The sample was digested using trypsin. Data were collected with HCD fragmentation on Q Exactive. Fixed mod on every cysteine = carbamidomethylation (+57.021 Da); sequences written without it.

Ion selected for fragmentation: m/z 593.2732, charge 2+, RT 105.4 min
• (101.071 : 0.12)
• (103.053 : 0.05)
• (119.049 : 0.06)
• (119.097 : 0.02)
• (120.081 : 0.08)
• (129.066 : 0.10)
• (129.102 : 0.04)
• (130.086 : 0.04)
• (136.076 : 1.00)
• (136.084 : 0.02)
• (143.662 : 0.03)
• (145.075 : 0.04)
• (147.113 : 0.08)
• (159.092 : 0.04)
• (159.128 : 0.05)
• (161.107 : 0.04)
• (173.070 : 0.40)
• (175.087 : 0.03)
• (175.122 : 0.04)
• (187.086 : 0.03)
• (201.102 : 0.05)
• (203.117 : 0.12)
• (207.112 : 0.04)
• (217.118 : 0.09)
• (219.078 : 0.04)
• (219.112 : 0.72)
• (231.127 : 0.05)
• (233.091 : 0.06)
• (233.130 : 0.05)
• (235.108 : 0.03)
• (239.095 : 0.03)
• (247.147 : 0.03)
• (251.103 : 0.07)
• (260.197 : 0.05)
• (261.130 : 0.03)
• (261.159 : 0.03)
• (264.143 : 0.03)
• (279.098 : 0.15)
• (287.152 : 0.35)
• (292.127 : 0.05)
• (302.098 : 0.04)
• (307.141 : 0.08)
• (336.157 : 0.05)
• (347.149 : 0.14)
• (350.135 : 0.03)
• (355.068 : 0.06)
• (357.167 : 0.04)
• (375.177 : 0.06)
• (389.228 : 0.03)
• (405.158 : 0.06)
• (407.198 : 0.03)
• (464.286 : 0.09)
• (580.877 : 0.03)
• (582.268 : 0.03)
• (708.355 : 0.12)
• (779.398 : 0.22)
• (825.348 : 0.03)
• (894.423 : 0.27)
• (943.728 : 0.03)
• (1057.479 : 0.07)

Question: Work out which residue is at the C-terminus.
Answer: K (lysine).

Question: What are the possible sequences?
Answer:
- GAYDADEGFIK [high, 99%]

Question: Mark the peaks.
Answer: 147.113 is y1 | 260.197 is y2 | 464.286 is y4 | 708.355 is y6 | 779.398 is y7 | 894.423 is y8 | 1057.479 is y9 | 129.066 is b2 | 292.127 is b3 | 129.102 is y1-H2O | 130.086 is y1-NH3 | 101.071 is a2 | 302.098 is internal DAD | 350.135 is internal AYD | 120.081 is F immonium | 136.076 is Y immonium

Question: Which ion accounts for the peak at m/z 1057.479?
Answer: At m/z 1057.479: y9, corresponding to the last 9 residues (YDADEGFIK), charge 1+.

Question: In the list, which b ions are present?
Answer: b2 and b3.

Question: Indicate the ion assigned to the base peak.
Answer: The ion observed at m/z 136.076 is Y immonium. It represents the immonium ion of tyrosine.

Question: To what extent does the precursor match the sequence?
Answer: Since the calculated m/z is 593.2748, the error works out to -2.6 ppm.